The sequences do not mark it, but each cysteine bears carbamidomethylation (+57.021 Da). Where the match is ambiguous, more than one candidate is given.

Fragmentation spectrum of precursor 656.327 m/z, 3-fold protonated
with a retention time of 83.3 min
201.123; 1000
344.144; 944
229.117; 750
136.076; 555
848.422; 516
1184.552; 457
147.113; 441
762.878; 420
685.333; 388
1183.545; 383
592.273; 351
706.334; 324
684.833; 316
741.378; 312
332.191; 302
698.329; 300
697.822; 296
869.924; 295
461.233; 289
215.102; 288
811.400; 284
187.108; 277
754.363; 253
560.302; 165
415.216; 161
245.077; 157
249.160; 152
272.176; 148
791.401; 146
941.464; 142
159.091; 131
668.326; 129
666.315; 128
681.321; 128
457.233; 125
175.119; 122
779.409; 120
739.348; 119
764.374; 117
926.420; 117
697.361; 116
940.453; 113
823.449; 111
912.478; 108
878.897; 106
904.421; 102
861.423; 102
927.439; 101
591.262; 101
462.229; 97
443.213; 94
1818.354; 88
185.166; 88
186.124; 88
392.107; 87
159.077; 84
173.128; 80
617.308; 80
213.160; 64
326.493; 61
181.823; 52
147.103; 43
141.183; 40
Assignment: VEDVLGK[+43.0058]GWENHVEGQK
Certainty: very high
Matched intensity: 63%
Residues whose order the peaks leave open: V1-E2, G6-K7, G8-W9, G15-Q16
Fragment matches: y1 = 147.113, imm W = 159.091, int(VL-CO) = 185.166, int(DV-CO) = 187.108, a2 = 201.123, int(VL) = 213.160, int(DV) = 215.102, b2 = 229.117, int(ED) = 245.077, y3 = 332.191, b3 = 344.144, a4 = 415.216, b4 = 443.213, y4 = 461.233, y5 = 560.302, y10 2+ = 592.273, y6 = 697.361, y12-NH3 2+ = 697.822, y12-NH3 2+ isotope = 698.329, y12 2+ = 706.334, y13-NH3 2+ = 754.363, y13 2+ = 762.878, y7 = 811.400, y15-NH3 2+ = 861.423, y15 2+ = 869.924, y8 = 940.453, y10 = 1183.545, y10 isotope = 1184.552

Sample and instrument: The sample material stems from Homo sapiens. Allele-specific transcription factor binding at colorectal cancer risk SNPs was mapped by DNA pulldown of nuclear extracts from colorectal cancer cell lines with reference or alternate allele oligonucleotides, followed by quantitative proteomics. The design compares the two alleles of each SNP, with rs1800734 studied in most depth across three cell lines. The sample: strain: LoVo. Digested with trypsin. Fragmentation: HCD.